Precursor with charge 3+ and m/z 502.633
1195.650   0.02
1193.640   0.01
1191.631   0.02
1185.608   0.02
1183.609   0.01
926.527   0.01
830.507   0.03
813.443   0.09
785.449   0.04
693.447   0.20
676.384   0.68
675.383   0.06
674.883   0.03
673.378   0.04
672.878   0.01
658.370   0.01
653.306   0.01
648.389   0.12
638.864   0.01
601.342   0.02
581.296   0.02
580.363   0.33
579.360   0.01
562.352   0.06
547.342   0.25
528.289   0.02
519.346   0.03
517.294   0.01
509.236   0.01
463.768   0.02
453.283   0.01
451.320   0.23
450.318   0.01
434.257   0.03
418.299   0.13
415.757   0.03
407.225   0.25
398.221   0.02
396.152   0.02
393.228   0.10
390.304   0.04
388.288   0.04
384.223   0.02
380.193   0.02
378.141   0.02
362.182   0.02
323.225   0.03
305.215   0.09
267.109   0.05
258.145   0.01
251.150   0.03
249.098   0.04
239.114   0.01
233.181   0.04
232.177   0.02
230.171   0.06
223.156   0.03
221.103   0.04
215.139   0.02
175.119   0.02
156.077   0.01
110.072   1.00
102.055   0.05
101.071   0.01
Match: [+304.2071]-LEEHLEK[+304.2071]
Confidence: very high
Mods: a TMTpro tag on the N-terminus and a TMTpro tag on K7 | Monoisotopic mass: 1504.8746 Da | Explained intensity: 84% | Bonds covered: 6 of 6 | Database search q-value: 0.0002 | Order not fixed by the main ion series: none
Ion assignments:
102.055: immonium E
110.072: immonium H
223.156: internal-HL-CO
239.114: internal-EH-CO
249.098: internal-EH-H2O
251.150: internal-HL
267.109: internal-EH
305.215: whole tag
362.182: internal-EHL-H2O
378.141: internal-EEH-H2O
380.193: internal-EHL
390.304: a1
396.152: internal-EEH
398.221: b4-H2O^2+
407.225: b4^2+
415.757: y4^2+
418.299: b1
451.320: y1
463.768: b5^2+
509.236: internal-EEHL
519.346: a2
528.289: b6^2+
547.342: b2
562.352: y2-H2O
580.363: y2
648.389: a3
658.370: b3-H2O
676.384: b3
693.447: y3
785.449: a4
813.443: b4
830.507: y4
926.527: b5

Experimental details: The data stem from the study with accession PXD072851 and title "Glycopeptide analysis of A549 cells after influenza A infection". Conditions of this sample: organism: Homo sapiens; influenza A virus; strain: A549; material: cells; fraction: F13. The proteins were cleaved with trypsin. How were the ions fragmented? By HCD.